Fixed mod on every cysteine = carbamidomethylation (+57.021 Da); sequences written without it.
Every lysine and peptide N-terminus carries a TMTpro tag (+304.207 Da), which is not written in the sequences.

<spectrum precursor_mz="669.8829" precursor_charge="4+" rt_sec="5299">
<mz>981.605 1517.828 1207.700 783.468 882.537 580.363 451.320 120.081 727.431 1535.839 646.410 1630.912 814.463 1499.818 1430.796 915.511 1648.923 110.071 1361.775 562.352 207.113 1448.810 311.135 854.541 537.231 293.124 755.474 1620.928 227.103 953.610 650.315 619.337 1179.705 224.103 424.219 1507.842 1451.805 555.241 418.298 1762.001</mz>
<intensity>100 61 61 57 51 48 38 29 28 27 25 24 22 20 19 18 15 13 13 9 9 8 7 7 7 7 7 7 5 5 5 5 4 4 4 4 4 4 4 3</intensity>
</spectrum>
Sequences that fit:
1. IIDHVVPEPGSSLLTSFEK - near certain
Modified residues: only the fixed ones | Molecular formula: C110[13C]14H200N24[15N]4O36 | Backbone bonds with an ion: 15 of 18 | Protein's organism: Rattus norvegicus | Precursor neutral mass: 2675.502 Da | Termini: one end was not made by the enzyme | Stretches of unproven order: I2-D3, P7-E8, P9-G10
Peak labels:
- y1+, 451.320
- y2+, 580.363
- y3+, 727.431
- y4+, 814.463
- y5+, 915.511
- b1+, 418.298
- b3+, 646.410
- b4+, 783.468
- b5+, 882.537
- b6+, 981.605
- b8+, 1207.700
- b10+, 1361.775
- b11+, 1448.810
- b12+, 1535.839
- b13+, 1648.923
- b14+, 1762.001
- y2-H2O+, 562.352
- y11-H2O+, 1451.805
- b11-H2O+, 1430.796
- b12-H2O+, 1517.828
- b13-H2O+, 1630.912
- a4+, 755.474
- a5+, 854.541
- a6+, 953.610
- a8+, 1179.705
- a12+, 1507.842
- a13+, 1620.928
- PE internal, 227.103
- PEPGSS internal, 555.241
- imm H, 110.071
- imm F, 120.081

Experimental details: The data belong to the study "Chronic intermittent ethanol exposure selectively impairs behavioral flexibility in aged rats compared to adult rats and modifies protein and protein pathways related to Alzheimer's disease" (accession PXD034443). In terms of species, the sample is from Rattus norvegicus. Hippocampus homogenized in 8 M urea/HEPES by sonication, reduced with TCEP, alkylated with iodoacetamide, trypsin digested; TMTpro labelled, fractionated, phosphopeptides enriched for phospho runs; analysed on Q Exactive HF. The proteins were cleaved with trypsin. Acquisition was done on Q Exactive HF.